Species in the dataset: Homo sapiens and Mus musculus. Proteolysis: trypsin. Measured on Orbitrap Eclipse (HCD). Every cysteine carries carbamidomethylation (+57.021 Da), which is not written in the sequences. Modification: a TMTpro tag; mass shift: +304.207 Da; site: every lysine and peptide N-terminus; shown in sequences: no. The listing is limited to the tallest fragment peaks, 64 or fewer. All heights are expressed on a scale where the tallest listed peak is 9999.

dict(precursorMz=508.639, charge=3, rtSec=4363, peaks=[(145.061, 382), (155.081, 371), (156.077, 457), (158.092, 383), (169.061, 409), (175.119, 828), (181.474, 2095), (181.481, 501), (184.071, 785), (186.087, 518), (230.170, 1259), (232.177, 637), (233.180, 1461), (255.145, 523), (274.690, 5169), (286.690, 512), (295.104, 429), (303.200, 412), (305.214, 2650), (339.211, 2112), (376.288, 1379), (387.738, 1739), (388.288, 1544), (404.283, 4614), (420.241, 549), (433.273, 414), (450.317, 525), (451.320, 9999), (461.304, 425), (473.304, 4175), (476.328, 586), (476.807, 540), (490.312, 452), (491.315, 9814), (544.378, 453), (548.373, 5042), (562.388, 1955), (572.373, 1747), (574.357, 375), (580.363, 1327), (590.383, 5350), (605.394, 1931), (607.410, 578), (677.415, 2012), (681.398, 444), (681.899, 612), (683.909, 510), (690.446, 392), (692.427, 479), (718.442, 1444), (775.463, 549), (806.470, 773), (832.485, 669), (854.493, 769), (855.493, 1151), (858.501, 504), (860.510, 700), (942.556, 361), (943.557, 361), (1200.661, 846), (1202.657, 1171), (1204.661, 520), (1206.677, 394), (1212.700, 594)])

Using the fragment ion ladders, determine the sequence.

Neutral mass 1522.895 Da (precursor m/z 508.639, 3+).

For the y series, read from the C-terminus and start from water plus a proton (19.018):
y1 451.320: +432.302 = K(+304.21)
y2 548.373: +97.053 = P
y3 605.394: +57.021 = G
y4 692.427: +87.033 = S
y? 806.470: +114.043 = perhaps N, or G + G
Spacing between the final y ion and MH+: 717.43 = residues left unassigned

Beginning at a proton (1.007), read the b ions from the N-terminus:
b1 404.283: +403.276 = V with the terminal +304.21
b2 491.315: +87.032 = S
b3 590.383: +99.068 = V
b4 718.442: +128.059 = Q
b5 775.463: +57.021 = G
b6 832.485: +57.022 = G

The sequence assigned to this spectrum is VSVQGGSGPK, and its computed mass is 1522.896 Da.

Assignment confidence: 99%
Marked peaks: 145.061 is int GS, 155.081 is int GP, 158.092 is int QG-CO, 186.087 is int QG, 274.690 is y2++, 303.200 is y3++, 305.214 is cleaved tag, 376.288 is a1, 404.283 is b1, 451.320 is y1, 473.304 is b2-H2O, 491.315 is b2, 548.373 is y2, 562.388 is a3, 572.373 is b3-H2O, 590.383 is b3, 605.394 is y3, 690.446 is a4, 692.427 is y4, 718.442 is b4, 775.463 is b5, 806.470 is y6, 832.485 is b6